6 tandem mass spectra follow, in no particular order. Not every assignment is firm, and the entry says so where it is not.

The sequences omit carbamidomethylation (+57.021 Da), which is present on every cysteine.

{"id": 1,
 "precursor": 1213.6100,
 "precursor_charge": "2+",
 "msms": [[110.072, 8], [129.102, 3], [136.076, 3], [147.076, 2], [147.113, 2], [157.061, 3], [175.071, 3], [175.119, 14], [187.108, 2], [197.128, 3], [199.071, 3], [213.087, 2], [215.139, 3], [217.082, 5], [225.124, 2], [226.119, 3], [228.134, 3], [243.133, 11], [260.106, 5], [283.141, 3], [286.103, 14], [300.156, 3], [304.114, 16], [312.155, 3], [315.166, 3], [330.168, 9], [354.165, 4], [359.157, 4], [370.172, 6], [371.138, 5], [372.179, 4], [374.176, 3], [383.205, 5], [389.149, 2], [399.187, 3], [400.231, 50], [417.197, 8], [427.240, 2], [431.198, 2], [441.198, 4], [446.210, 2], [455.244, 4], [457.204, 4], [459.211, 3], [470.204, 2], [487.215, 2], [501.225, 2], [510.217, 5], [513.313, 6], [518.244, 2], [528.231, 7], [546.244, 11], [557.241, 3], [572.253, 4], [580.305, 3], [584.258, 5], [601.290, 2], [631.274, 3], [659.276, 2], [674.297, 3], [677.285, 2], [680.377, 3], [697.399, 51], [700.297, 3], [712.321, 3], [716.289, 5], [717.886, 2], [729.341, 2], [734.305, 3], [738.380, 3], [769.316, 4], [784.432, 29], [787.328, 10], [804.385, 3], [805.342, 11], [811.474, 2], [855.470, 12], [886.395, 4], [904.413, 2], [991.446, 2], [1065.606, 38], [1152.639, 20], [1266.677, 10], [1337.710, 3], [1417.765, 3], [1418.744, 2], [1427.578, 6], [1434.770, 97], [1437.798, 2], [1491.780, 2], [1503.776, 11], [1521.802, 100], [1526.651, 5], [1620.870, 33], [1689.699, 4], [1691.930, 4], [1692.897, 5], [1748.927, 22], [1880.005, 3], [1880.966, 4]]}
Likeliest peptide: SSELEMGAVSPANSPLASPSLPQR with an M+1 precursor
Confidence in the match: almost certain, 99%
Could also be: none in contention
Chemical formula: C102H169N29O37S
Monoisotopic mass: 2424.1955 Da
Matched intensity: 83%
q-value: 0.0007
Order not shown by the fragments: P15-L16, P19-S20, P22-Q23
Labelled peaks: 175.119 y1 | 400.231 y3 | 513.313 y4 | 697.399 y6 | 784.432 y7 | 855.470 y8 | 1065.606 y10 | 1152.639 y11 | 1266.677 y12 | 1337.710 y13 | 1434.770 y14 | 717.886 y14^2+ | 1521.802 y15 | 1620.870 y16 | 1748.927 y18 | 175.071 b2 | 304.114 b3 | 417.197 b4 | 546.244 b5 | 677.285 b6 | 734.305 b7 | 805.342 b8 | 904.413 b9 | 991.446 b10 | 383.205 y3-NH3 | 680.377 y6-NH3 | 1503.776 y15-H2O | 157.061 b2-H2O | 286.103 b3-H2O | 399.187 b4-H2O | 528.231 b5-H2O | 659.276 b6-H2O | 716.289 b7-H2O | 787.328 b8-H2O | 886.395 b9-H2O | 147.076 a2 | 518.244 a5 | 187.108 int. VS | 199.071 int. SE-H2O | 215.139 int. EL-CO | 217.082 int. SE | 225.124 int. EL-H2O | 226.119 int. PQ | 228.134 int. GAV | 243.133 int. EL | 260.106 int. MGA | 283.141 int. PAN | 312.155 int. SEL-H2O | 315.166 int. GAVS | 330.168 int. SEL | 354.165 int. ELE-H2O | 370.172 int. SPAN | 372.179 int. ELE | 374.176 int. LEM | 389.149 int. EMGA | 431.198 int. LEMG | 459.211 int. SELE

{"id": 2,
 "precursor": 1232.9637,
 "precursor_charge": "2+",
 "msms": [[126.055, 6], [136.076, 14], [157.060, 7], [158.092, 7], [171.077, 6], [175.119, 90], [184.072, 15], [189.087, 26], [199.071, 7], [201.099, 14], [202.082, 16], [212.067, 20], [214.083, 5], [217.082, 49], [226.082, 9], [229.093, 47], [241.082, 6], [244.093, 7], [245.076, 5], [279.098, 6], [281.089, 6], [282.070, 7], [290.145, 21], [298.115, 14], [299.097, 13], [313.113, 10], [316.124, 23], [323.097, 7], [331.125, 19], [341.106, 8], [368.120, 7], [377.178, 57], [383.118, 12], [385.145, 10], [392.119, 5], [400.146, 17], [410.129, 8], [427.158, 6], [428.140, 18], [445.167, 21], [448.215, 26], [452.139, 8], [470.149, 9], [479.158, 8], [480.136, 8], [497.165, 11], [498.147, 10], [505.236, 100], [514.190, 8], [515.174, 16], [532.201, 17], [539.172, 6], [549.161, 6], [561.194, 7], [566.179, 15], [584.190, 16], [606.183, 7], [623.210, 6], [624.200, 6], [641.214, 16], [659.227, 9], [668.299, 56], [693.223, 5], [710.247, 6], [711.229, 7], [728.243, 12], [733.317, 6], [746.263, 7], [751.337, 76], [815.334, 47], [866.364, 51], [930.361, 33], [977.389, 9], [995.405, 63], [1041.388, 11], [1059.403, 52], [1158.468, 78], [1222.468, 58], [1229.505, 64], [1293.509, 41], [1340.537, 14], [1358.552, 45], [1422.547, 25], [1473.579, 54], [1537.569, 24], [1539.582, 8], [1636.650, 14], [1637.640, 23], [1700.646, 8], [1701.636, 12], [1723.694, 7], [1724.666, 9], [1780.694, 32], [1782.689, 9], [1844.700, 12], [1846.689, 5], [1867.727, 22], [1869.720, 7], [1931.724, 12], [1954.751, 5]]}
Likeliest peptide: SENNSSGSYDEAYEDM[Oxidation]YGASDR with an M+2 precursor
Confidence in the match: almost certain, 99%
Could also be: none in contention
Chemical formula: C98H139N27O46S
Monoisotopic mass: 2461.9088 Da
Matched intensity: 80%
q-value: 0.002
Order not shown by the fragments: S1-E2, G7-S8
Labelled peaks: 175.119 y1 | 290.145 y2 | 377.178 y3 | 448.215 y4 | 505.236 y5 | 668.299 y6 | 815.334 y7 | 930.361 y8 | 1059.403 y9 | 1222.468 y10 | 1293.509 y11 | 1422.547 y12 | 1537.569 y13 | 1700.646 y14 | 1844.700 y16 | 1931.724 y17 | 217.082 b2 | 331.125 b3 | 445.167 b4 | 532.201 b5 | 158.092 y1-NH3 | 751.337 y7-CH4SO | 866.364 y8-CH4SO | 995.405 y9-CH4SO | 1158.468 y10-CH4SO | 1229.505 y11-CH4SO | 1358.552 y12-CH4SO | 1473.579 y13-CH4SO | 1636.650 y14-CH4SO | 1780.694 y16-CH4SO | 1867.727 y17-CH4SO | 1954.751 y18-CH4SO | 199.071 b2-H2O | 313.113 b3-H2O | 427.158 b4-H2O | 428.140 b4-NH3 | 514.190 b5-H2O | 515.174 b5-NH3 | 659.227 b7-NH3 | 746.263 b8-NH3 | 189.087 a2 | 184.072 int. NS-H2O | 201.099 int. NN-CO | 202.082 int. NS | 226.082 int. EN-H2O | 229.093 int. NN | 244.093 int. EN | 245.076 int. DE | 279.098 int. YD | 298.115 int. NNS-H2O | 316.124 int. NNS | 136.076 immonium Y | 1637.640 y14-CH4SO iso1 | 1701.636 y14 iso1

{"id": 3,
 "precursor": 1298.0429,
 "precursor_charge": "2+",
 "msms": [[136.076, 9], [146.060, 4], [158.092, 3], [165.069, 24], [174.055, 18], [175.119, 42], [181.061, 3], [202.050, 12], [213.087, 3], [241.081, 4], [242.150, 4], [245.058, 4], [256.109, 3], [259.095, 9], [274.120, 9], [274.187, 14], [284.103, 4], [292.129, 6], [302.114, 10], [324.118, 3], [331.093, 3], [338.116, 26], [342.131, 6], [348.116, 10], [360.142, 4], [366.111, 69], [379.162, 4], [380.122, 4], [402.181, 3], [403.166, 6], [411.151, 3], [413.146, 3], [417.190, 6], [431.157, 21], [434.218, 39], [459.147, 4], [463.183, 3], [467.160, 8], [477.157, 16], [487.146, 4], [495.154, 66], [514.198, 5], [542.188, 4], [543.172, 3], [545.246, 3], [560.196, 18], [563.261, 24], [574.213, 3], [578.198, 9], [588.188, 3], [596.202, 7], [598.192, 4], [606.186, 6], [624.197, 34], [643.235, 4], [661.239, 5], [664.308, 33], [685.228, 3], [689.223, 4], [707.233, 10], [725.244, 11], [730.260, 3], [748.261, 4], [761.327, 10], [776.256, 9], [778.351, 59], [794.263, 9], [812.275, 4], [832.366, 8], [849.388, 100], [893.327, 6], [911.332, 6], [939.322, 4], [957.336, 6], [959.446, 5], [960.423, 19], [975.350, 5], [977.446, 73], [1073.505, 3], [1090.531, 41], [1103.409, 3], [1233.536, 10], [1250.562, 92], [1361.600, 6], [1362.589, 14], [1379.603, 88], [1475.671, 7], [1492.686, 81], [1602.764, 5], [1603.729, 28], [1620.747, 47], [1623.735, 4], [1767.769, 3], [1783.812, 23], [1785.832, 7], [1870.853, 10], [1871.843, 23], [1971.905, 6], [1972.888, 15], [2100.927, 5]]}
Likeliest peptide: M[Oxidation]W[Dioxidation]EETSYQLECLQANTECVR
Confidence in the match: highly likely, 90%
Could also be: none in contention
Chemical formula: C106H163N29O41S3
Monoisotopic mass: 2594.0723 Da
Matched intensity: 82%
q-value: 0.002
Order not shown by the fragments: M1-W2
Labelled peaks: 175.119 y1 | 274.187 y2 | 434.218 y3 | 563.261 y4 | 664.308 y5 | 778.351 y6 | 849.388 y7 | 977.446 y8 | 1090.531 y9 | 1250.562 y10 | 1379.603 y11 | 1492.686 y12 | 1620.747 y13 | 1783.812 y14 | 1870.853 y15 | 1971.905 y16 | 2100.927 y17 | 366.111 b2 | 495.154 b3 | 624.197 b4 | 725.244 b5 | 812.275 b6 | 1103.409 b8 | 158.092 y1-NH3 | 417.190 y3-NH3 | 545.246 y4-H2O | 761.327 y6-NH3 | 832.366 y7-NH3 | 960.423 y8-NH3 | 1073.505 y9-NH3 | 1233.536 y10-NH3 | 1361.600 y11-H2O | 1362.589 y11-NH3 | 1475.671 y12-NH3 | 1603.729 y13-NH3 | 302.114 b2-CH4SO | 431.157 b3-CH4SO | 560.196 b4-CH4SO | 606.186 b4-H2O | 707.233 b5-H2O | 794.263 b6-H2O | 957.336 b7-H2O | 338.116 a2 | 467.160 a3 | 596.202 a4 | 242.150 int. QL | 274.120 int. CL | 292.129 int. YQ | 342.131 int. EET-H2O | 348.116 int. W[Dioxidation]E | 360.142 int. EET | 379.162 int. SYQ | 402.181 int. CLQ | 403.166 int. LEC | 136.076 immonium Y

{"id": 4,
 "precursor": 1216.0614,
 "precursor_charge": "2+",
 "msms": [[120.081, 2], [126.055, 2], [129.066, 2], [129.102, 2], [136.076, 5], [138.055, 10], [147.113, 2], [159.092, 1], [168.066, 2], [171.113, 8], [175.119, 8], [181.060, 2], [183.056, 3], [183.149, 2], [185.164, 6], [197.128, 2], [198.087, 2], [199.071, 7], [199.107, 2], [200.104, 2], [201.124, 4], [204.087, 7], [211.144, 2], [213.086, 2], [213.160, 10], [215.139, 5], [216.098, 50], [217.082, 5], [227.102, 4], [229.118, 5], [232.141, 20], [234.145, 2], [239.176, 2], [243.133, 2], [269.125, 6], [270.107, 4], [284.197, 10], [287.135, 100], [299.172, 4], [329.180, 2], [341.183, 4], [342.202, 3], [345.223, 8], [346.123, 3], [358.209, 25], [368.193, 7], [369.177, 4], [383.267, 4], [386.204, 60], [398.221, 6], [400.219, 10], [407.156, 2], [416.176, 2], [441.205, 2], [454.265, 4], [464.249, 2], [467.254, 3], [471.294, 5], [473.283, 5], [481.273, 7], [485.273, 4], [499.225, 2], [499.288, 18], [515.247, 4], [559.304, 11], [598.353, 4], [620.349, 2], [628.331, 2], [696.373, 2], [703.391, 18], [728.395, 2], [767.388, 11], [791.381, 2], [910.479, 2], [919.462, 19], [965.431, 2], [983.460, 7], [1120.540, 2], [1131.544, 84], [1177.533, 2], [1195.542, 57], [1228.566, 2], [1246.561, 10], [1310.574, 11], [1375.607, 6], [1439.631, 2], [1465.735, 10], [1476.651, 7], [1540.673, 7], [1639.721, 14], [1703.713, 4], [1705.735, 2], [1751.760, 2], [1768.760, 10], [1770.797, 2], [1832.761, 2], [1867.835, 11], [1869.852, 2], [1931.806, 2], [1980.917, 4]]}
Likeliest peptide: SQAVIVEYTEDPDTDM[Oxidation]FQIGR with an M+1 precursor
Confidence in the match: almost certain, 99%
Could also be: none in contention
Chemical formula: C104H160N26O39S
Monoisotopic mass: 2429.1057 Da
Matched intensity: 82%
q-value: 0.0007
Order not shown by the fragments: S1-Q2, T9-E10, P12-D13, T14-D15
Labelled peaks: 175.119 y1 | 232.141 y2 | 345.223 y3 | 473.283 y4 | 620.349 y5 | 767.388 y6 | 983.460 y8 | 1195.542 y10 | 1310.574 y11 | 1540.673 y13 | 1703.713 y14 | 1832.761 y15 | 216.098 b2 | 287.135 b3 | 386.204 b4 | 499.288 b5 | 598.353 b6 | 1120.540 b10 | 703.391 y6-CH4SO | 919.462 y8-CH4SO | 1131.544 y10-CH4SO | 1177.533 y10-H2O | 1375.607 y12-CH4SO | 1476.651 y13-CH4SO | 1639.721 y14-CH4SO | 1768.760 y15-CH4SO | 1867.835 y16-CH4SO | 1980.917 y17-CH4SO | 198.087 b2-H2O | 199.071 b2-NH3 | 269.125 b3-H2O | 270.107 b3-NH3 | 368.193 b4-H2O | 369.177 b4-NH3 | 481.273 b5-H2O | 358.209 a4 | 471.294 a5 | 171.113 int. AV | 185.164 int. VI-CO | 200.104 int. QA | 201.124 int. VE-CO | 213.086 int. DP | 213.160 int. VI | 217.082 int. DT | 229.118 int. VE | 284.197 int. AVI | 299.172 int. QAV | 342.202 int. IVE | 346.123 int. TED | 383.267 int. AVIV | 120.081 immonium F | 136.076 immonium Y

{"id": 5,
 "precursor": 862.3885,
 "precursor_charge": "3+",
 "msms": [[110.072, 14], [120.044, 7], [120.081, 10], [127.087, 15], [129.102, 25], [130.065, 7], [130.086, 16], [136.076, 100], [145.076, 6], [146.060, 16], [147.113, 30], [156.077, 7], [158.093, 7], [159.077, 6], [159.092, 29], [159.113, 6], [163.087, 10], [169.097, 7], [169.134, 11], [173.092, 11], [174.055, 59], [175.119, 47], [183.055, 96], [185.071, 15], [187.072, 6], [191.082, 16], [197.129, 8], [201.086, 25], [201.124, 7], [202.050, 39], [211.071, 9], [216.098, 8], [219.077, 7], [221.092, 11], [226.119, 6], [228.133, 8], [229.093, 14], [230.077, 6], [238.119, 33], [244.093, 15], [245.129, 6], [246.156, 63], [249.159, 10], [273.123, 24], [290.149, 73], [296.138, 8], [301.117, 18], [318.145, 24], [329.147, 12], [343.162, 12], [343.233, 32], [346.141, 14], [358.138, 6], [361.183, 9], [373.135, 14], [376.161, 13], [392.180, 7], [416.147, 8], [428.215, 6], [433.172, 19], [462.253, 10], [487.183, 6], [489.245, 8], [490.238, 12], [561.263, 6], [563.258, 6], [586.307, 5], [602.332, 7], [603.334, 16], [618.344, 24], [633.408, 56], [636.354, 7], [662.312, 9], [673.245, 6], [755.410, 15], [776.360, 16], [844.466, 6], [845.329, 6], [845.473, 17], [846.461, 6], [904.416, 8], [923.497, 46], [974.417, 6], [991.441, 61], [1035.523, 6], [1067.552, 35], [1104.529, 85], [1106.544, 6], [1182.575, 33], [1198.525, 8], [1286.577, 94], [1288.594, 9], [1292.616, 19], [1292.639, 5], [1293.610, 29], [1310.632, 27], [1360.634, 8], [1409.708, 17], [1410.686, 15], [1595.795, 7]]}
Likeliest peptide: W[Dioxidation]VDANNEEWVQDGSPAHSSTPVK
Confidence in the match: highly likely, 90%
Could also be: none in contention
Chemical formula: C111H161N31O41
Monoisotopic mass: 2584.1466 Da
Matched intensity: 30%
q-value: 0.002
Order not shown by the fragments: W1-V2, A4-E8, G13-S14, P15-A16, S18-T20, P21-V22
Labelled peaks: 147.113 y1 | 343.233 y3 | 618.344 y6 | 755.410 y7 | 923.497 y9 | 462.253 y9^2+ | 1067.552 y11 | 1182.575 y12 | 1310.632 y13 | 1409.708 y14 | 1595.795 y15 | 318.145 b2 | 433.172 b3 | 129.102 y1-H2O | 130.086 y1-NH3 | 1292.616 y13-H2O | 1293.610 y13-NH3 | 191.082 a1 | 290.149 a2 | 296.138 int. AHS | 343.162 int. VQD | 358.138 int. NNE | 373.135 int. NEE | 110.072 immonium H | 159.092 immonium W

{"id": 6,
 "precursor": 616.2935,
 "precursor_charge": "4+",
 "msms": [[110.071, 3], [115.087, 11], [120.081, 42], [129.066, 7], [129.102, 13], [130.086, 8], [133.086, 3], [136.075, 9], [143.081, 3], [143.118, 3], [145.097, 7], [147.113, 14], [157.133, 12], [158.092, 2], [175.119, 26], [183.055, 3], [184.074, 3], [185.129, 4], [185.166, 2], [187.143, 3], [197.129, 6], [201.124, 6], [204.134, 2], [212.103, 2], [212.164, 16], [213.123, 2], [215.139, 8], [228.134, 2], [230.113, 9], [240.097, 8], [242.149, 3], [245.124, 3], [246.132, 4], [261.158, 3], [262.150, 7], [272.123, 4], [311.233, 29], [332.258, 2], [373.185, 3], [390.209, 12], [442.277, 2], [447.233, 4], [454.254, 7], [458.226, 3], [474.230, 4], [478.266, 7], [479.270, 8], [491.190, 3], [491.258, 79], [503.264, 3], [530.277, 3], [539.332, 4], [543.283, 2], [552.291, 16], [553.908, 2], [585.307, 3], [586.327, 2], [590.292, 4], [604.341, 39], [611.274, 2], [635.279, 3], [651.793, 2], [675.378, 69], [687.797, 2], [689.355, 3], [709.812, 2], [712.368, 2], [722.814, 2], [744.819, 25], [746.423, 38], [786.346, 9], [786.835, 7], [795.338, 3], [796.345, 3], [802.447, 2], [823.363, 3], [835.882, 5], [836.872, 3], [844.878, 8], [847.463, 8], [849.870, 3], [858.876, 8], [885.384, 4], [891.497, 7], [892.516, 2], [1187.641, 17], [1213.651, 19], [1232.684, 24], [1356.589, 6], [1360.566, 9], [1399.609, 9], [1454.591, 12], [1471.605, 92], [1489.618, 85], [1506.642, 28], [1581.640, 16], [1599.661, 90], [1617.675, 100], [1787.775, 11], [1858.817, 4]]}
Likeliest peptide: EQEVQLFEVFSDQVAAITQSR plus a calcium ion in place of two protons (+37.947 Da), site not determined
Confidence in the match: about even, 40%
Could also be: none in contention
Labelled peaks: 175.119 y1 | 262.150 y2 | 390.209 y3 | 491.258 y4 | 246.132 y4^2+ | 604.341 y5 | 675.378 y6 | 1489.618 b12 | 1617.675 b13 | 1787.775 b15 | 1858.817 b16 | 158.092 y1-NH3 | 245.124 y2-NH3 | 373.185 y3-NH3 | 474.230 y4-NH3 | 586.327 y5-H2O | 478.266 y9-H2O^2+ | 240.097 b2-H2O | 1356.589 b11-H2O | 1471.605 b12-H2O | 1599.661 b13-H2O | 230.113 a2 | 115.087 int. AA-CO | 143.081 int. AA | 157.133 int. AI-CO | 185.129 int. AI | 187.143 int. IT-CO | 197.129 int. IT-H2O | 215.139 int. IT | 228.134 int. VQ | 242.149 int. QL | 261.158 int. LF | 120.081 immonium F

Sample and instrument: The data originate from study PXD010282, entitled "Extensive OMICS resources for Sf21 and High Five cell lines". Species listed for the study: Spodoptera frugiperda and Trichoplusia ni. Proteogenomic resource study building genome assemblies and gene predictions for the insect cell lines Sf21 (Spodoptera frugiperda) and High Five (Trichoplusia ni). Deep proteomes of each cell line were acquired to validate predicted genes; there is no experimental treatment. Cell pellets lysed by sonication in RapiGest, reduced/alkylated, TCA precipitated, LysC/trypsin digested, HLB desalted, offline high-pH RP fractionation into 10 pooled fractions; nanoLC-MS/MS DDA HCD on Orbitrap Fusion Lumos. Digestion was done with trypsin. The peak lists were processed by MaxQuant, which moves fragments of known charge to their 1+ m/z.